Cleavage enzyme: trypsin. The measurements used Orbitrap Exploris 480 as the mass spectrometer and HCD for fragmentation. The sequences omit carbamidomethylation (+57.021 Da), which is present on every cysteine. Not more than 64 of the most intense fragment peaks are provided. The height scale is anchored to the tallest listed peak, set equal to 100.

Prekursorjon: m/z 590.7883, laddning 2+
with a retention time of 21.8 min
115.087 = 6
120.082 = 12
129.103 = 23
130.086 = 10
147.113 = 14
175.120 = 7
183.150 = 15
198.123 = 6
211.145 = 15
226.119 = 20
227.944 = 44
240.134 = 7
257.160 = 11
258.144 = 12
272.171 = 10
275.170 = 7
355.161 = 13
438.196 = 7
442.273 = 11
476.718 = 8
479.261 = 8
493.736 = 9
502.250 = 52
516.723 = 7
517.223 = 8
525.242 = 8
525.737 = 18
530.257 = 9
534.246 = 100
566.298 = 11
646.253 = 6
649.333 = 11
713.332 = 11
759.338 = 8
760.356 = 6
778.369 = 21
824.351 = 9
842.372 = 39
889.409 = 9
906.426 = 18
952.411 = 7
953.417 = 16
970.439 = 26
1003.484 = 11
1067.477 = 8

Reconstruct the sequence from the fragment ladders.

Neutral precursor mass: 1179.562 Da, from m/z 590.7883 at charge 2+.

The y-ion series, read from the C-terminus, with a start of 19.018 (water plus a proton):
y1 147.113: +128.095 = K
y2 275.170: +128.057 = Q
y4 479.261: +204.091 = a gap that could be F + G
y5 566.298: +87.037 = S
y6 713.332: +147.034 = M(+15.99)
y7 842.372: +129.040 = E
y8 970.439: +128.067 = Q
y9 1067.477: +97.038 = P
Remaining mass between the last y ion and MH+: 113.09 = L/I

We read the b series from the N-terminus, starting from a proton (1.007):
b2 211.145: +210.138 = a gap that could be L/I + P
b? 759.338: +548.193 = an unread stretch
From the last b ion to the whole peptide (MH+ - H2O): 403.22 = an unread stretch

b 759.338 plus y 479.261 differs from the neutral mass plus two protons by 57.02 = G
b 759.338 plus y 275.170 differs from the neutral mass plus two protons by 147.07 = F

LPQEM(ox)SGFQK is the matched peptide, and its calculated mass is 1179.559 Da. Caveat: nothing in these steps tells L from I.

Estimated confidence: secure, 99%
Peak labels:
F immonium 120.082
y1-H2O 129.103
y1-NH3 130.086
y1 147.113
a2 183.150
int. PQ-CO 198.123
b2 211.145
int. PQ 226.119
y2-H2O 257.160
y2-NH3 258.144
y2 275.170
int. PQE 355.161
y8-H2O^2 476.718
y4 479.261
y9-CH4SO^2 502.250
y9-H2O^2 525.242
y9-NH3^2 525.737
y9^2 534.246
y5 566.298
int. PQEM(ox)SG 646.253
y6-CH4SO 649.333
y6 713.332
b7 759.338
y7-H2O 824.351
y7 842.372
y8-H2O 952.411
y8-NH3 953.417
y8 970.439
y9-CH4SO 1003.484
y9 1067.477